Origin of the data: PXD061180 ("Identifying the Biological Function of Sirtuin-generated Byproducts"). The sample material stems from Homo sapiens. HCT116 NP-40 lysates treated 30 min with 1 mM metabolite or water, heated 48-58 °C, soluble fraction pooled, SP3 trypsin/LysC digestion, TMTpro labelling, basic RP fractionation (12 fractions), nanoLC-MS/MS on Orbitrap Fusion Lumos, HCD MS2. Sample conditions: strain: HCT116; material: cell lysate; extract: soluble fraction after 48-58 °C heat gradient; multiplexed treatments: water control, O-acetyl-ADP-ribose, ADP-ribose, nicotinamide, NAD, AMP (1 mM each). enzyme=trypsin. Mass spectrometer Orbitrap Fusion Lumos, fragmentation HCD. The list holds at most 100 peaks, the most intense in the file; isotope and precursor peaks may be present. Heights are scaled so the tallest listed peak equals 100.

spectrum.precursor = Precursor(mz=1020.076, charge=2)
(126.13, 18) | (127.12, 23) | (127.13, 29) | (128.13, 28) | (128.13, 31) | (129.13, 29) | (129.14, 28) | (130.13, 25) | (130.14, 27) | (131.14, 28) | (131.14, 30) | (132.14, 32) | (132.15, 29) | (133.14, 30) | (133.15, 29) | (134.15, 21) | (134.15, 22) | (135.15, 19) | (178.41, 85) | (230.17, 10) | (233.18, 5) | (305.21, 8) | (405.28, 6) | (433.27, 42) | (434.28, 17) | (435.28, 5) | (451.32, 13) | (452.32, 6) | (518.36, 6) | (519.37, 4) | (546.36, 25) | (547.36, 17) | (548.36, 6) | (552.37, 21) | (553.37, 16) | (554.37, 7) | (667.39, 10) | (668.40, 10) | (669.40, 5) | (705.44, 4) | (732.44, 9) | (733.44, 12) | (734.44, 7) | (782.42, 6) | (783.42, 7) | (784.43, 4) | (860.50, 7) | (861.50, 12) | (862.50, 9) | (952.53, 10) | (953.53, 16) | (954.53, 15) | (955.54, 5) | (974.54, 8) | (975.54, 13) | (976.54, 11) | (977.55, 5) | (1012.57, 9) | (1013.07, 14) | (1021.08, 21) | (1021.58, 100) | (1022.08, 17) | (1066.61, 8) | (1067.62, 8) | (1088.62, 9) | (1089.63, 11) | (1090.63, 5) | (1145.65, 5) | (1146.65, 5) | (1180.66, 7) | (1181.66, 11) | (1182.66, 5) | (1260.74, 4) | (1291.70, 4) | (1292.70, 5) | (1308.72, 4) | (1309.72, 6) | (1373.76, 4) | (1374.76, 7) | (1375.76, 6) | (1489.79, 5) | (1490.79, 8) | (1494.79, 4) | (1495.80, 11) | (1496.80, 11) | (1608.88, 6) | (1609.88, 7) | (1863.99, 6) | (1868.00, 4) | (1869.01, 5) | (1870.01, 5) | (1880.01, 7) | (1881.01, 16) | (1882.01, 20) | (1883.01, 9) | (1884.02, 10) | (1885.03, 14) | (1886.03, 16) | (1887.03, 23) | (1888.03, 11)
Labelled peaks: 433.27 (b1); 132.14 (reporter ion); 128.13 (reporter ion); 133.14 (reporter ion); 131.14 (reporter ion); 133.15 (reporter ion); 127.13 (reporter ion); 132.15 (reporter ion); 129.13 (reporter ion); 129.14 (reporter ion); 128.13 (reporter ion); 131.14 (reporter ion); 130.14 (reporter ion); 130.13 (reporter ion); 546.36 (b2); 127.12 (reporter ion); 134.15 (reporter ion); 552.37 (y2); 134.15 (reporter ion); 135.15 (reporter ion); 126.13 (reporter ion); 434.28 (b1 M+1); 547.36 (b2 M+1); 553.37 (y2 M+1); 451.32 (y1); 952.53 (y6); 667.39 (y3); 732.44 (b3); 305.21 (tag ion); 974.54 (b5); 860.50 (b4); 554.37 (y2 M+2); 405.28 (a1); 548.36 (b2 M+2); 452.32 (y1 M+1); 782.42 (y4); 518.36 (a2); 435.28 (b1 M+2); 519.37 (a2 M+1)
Match: (tmtpro)-QIWQNLGLDDTK(tmtpro)
Probability correct: 99%
Alternatives: nothing close
Elemental formula: C79[13C]14H149N19[15N]4O27; Calculated mass: 2038.1344 Da; Matched intensity: 51%; Bonds covered: 10 of 11; Protein: Alanine--tRNA ligase, cytoplasmic (AARS1, P49588); Residues: 154-165; Organism: Homo sapiens; Observed mass: 2038.137 Da